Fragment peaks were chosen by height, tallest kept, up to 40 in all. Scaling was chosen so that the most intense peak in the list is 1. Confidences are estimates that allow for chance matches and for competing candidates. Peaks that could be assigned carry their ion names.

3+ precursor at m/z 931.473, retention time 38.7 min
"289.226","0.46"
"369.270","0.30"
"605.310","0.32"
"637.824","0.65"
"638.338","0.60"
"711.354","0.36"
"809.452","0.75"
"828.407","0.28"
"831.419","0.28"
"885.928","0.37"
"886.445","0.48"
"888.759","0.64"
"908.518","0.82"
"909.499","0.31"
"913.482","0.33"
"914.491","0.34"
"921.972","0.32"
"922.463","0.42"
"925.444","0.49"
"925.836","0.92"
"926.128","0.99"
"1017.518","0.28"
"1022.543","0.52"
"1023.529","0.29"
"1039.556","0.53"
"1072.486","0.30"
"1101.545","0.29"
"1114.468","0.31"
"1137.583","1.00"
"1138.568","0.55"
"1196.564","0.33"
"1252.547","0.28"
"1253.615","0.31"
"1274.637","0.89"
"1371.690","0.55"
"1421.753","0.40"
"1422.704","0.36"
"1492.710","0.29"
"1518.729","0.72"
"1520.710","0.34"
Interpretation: none found
Neutral mass: 2791.397 Da

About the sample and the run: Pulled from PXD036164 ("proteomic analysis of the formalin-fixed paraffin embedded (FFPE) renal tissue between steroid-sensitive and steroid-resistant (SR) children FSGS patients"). Material from Homo sapiens was analysed. The sample: material: kidney biopsy, formalin-fixed paraffin-embedded; clinical group: focal segmental glomerulosclerosis (children). Peptides were generated by digestion with trypsin. Instrument: Q Exactive HF (fragmentation by HCD).